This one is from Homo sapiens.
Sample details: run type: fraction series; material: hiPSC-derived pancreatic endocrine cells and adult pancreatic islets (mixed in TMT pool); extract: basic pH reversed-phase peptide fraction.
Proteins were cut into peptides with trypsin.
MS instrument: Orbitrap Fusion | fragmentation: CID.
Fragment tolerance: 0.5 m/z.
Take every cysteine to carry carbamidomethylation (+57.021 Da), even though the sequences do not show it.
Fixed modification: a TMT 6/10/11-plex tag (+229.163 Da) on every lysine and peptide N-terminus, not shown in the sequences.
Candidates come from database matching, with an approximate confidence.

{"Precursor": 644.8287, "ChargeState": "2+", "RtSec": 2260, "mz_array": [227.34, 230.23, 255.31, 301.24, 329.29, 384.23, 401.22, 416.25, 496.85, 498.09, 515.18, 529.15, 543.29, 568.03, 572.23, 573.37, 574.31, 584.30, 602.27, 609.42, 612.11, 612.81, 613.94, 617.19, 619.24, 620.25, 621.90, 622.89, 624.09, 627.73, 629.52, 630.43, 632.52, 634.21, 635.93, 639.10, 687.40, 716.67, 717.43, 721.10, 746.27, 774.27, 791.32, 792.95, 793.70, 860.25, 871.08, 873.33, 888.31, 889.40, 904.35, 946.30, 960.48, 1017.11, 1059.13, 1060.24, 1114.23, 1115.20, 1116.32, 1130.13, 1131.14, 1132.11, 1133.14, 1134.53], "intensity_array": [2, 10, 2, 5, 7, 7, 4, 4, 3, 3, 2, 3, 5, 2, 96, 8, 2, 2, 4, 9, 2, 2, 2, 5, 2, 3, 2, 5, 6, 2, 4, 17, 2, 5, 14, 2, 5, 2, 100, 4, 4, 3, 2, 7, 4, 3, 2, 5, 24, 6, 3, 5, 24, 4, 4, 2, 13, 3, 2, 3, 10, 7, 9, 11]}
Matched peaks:
717.43,b4
572.23,y5
960.48,y8
888.31,b6
635.93,precursor-H2O^2
1114.23,b8
573.37,y5 13C
329.29,b1
384.23,y3-NH3
889.40,b6 13C
301.24,a1
873.33,y7
687.40,y6
416.25,b2
602.27,b3
401.22,y3
1115.20,b8 13C
774.27,b5
498.09,y4-NH3
584.30,b3-H2O
Assignment: VSWDGNPER
Chance of being right: 99%
Lower-ranked matches: none found
Modified residues: only the fixed ones | Molecular formula: C53[13C]4H86N15[15N]O18 | Error: +1.4 ppm | Cleavages seen: 7 of 8 | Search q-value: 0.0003